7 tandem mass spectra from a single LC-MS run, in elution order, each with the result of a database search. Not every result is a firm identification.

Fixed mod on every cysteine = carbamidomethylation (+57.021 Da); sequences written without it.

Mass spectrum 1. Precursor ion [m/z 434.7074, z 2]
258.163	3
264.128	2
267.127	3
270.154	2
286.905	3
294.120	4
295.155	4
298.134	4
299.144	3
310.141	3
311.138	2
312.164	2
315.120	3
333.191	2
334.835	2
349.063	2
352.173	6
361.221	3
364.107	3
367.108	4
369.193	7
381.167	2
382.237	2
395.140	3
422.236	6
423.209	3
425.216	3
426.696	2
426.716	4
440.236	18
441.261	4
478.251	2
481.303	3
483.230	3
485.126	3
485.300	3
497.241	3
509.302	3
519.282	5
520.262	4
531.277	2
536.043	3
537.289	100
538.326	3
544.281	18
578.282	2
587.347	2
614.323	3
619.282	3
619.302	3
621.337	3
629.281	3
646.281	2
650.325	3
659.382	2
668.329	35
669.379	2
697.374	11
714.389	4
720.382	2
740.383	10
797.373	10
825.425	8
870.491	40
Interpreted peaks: y(4) = 440.236, y(5) = 537.289, y(6) = 668.329, y(7) = 797.373, y(2)-NH3 = 295.155, y(3)-NH3 = 352.173, y(4)-NH3 = 423.209, y(5)-NH3 = 520.262
Peptide: AEMPAGHR [99%]
Mods: none | Calculated mass: 867.4021 Da

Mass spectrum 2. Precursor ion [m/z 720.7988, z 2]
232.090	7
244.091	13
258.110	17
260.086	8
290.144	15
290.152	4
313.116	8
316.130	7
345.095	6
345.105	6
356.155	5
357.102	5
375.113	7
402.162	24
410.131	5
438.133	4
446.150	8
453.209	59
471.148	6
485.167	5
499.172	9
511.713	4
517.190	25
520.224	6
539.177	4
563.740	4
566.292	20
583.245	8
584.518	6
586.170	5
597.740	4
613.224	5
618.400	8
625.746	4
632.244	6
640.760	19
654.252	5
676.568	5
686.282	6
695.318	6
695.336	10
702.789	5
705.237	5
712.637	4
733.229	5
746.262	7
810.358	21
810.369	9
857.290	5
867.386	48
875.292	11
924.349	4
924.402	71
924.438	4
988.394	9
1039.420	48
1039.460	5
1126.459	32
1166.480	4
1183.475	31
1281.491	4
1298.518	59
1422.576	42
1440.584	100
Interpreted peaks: y(2) = 290.144, y(3) = 453.209, y(4) = 566.292, y(5) = 695.336, y(6) = 810.358, y(7) = 867.386, y(8) = 924.402, y(9) = 1039.420, y(9) 2+ = 520.224, y(10) = 1126.459, y(10) 2+ = 563.740, y(11) = 1183.475, y(12) = 1298.518, b(3) = 258.110, b(5) = 402.162, b(6) = 517.190, b(9) = 746.262, b(10) = 875.292, b(11) = 988.394, y(9)-NH3 2+ = 511.713, y(11)-NH3 = 1166.480, y(11)-H2O 2+ = 583.245, y(12)-NH3 = 1281.491, y(12)-H2O 2+ = 640.760, b(6)-H2O = 499.172, b(8)-H2O = 613.224, b(10)-H2O = 857.290, prec = 1440.584, internal ADG = 244.091, internal DGS = 260.086, internal DGGD = 345.105, internal DGSD = 375.113
Peptide: AADGSDGGDEIYDR [99%]
Mods: none | Calculated mass: 1439.5801 Da

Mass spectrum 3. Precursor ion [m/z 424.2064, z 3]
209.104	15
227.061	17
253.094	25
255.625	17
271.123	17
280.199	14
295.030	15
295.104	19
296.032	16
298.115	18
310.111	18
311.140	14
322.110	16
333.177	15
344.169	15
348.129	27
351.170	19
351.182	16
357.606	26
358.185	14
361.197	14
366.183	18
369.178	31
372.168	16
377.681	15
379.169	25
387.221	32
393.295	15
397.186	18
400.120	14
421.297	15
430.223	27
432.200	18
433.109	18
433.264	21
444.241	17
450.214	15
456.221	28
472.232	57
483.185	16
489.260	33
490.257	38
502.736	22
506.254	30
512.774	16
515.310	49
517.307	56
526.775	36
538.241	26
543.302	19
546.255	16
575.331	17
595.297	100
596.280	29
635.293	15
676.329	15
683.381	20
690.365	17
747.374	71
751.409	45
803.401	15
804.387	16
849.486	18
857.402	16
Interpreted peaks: y(2) = 361.197, y(3) = 489.260, y(6) = 803.401, y(8) 2+ = 506.254, b(4) = 397.186, b(7) = 596.280, y(2)-NH3 = 344.169, y(3)-NH3 = 472.232, y(7)-NH3 = 857.402, b(4)-H2O = 379.169, b(5)-H2O = 450.214
Peptide: STAHAAGWQWR [99%]
Mods: none | Calculated mass: 1269.6003 Da

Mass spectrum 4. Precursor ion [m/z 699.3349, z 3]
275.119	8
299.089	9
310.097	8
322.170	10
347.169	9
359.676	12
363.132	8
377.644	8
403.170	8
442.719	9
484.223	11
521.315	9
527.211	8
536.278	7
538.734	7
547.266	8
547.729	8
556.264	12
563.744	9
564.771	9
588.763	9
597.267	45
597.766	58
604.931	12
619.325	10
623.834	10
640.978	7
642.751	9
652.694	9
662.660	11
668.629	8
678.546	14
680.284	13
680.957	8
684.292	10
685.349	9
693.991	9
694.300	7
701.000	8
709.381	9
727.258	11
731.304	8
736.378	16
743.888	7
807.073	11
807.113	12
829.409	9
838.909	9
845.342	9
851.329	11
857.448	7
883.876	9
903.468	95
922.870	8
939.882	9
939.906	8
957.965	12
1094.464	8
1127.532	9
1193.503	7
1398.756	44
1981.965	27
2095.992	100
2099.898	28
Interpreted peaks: y(8) = 903.468, b(3) = 403.170, b(7) = 851.329, b(9) = 1094.464, b(9) 2+ = 547.729, b(10) = 1193.503, b(10) 2+ = 597.267, y(6)-NH3 2+ = 359.676, y(15)-NH3 2+ = 838.909, b(9)-H2O 2+ = 538.734, b(10)-NH3 2+ = 588.763, b(10) 2+ M+1 = 597.766
Peptide: DMRFEGDDKVPASQLMTR [60%]

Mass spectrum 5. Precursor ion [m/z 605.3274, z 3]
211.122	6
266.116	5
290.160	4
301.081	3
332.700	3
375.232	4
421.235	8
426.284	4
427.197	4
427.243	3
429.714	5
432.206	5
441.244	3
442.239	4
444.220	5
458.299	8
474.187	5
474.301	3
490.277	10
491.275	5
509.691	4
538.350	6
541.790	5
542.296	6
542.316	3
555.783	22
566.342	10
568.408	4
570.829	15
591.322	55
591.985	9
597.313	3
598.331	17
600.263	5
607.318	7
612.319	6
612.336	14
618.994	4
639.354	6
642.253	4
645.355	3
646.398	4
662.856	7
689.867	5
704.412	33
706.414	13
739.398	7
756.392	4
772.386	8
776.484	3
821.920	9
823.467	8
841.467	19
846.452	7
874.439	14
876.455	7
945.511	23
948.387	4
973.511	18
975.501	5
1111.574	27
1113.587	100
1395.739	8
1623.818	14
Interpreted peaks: y(5) = 591.322, y(6) = 704.412, y(7) = 841.467, y(7) 2+ = 421.235, b(4) = 490.277, b(8) = 874.439, b(9) = 973.511, b(10) 2+ = 555.783, b(11) 2+ = 612.336, b(12) 2+ = 662.856, b(13) = 1395.739, y(7)-H2O = 823.467, b(13)-NH3 2+ = 689.867, a(8) = 846.452, a(9) = 945.511
Peptide: GIYRPGETVHLTAMIR [90%]
Mods: none | Calculated mass: 1812.9669 Da

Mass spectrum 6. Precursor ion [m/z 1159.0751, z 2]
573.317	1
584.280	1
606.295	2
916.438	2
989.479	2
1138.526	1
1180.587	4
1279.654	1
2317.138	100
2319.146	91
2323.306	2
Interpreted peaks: y(12) = 1180.587, y(13) = 1279.654, b(5) = 606.295, prec = 2317.138
Peptide: FNESKFEGVVPAGGEPGPLEEK [60%]

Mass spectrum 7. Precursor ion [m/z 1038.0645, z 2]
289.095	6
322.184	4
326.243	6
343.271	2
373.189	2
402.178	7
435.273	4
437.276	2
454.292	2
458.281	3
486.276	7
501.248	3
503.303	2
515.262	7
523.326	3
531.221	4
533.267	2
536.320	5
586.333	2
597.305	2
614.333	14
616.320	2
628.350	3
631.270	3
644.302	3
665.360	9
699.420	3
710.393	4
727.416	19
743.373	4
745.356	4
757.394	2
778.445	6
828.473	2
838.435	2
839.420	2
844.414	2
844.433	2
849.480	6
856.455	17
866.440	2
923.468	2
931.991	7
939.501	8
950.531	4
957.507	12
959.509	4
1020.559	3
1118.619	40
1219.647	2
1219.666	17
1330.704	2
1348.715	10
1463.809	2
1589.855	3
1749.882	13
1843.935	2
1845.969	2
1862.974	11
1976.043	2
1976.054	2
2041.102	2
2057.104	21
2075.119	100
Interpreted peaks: y(2) = 322.184, y(3) = 435.273, y(4) = 536.320, y(5) = 665.360, y(6) = 778.445, y(7) = 849.480, y(8) = 950.531, y(10) = 1118.619, y(11) = 1219.666, y(12) = 1348.715, y(14) = 1589.855, y(15) = 1749.882, y(16) = 1862.974, y(16) 2+ = 931.991, y(17) = 1976.054, b(3) = 326.243, b(4) = 486.276, b(5) = 614.333, b(6) = 727.416, b(7) = 856.455, b(8) = 957.507, y(12)-H2O = 1330.704, y(15)-H2O 2+ = 866.440, y(16)-NH3 2+ = 923.468, b(5)-NH3 = 597.305, b(6)-NH3 = 710.393, b(8)-H2O = 939.501, a(4) = 458.281, a(5) = 586.333, a(6) = 699.420, prec = 2075.119, internal CQ = 289.095, internal LCQ = 402.178, internal LLCQ = 515.262, internal CQLE = 531.221
Peptide: VLLCQLETPATAIETLFR [99%]
Mods: only the fixed ones | Calculated mass: 2074.1133 Da

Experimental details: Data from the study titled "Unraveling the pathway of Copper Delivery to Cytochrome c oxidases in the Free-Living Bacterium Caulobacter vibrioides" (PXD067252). In terms of species, the sample is from Caulobacter vibrioides NA1000. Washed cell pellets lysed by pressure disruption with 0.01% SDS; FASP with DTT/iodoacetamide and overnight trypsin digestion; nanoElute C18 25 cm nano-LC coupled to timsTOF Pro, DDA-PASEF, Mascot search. The peptides result from digestion with trypsin. Mass spectrometer: timsTOF Pro.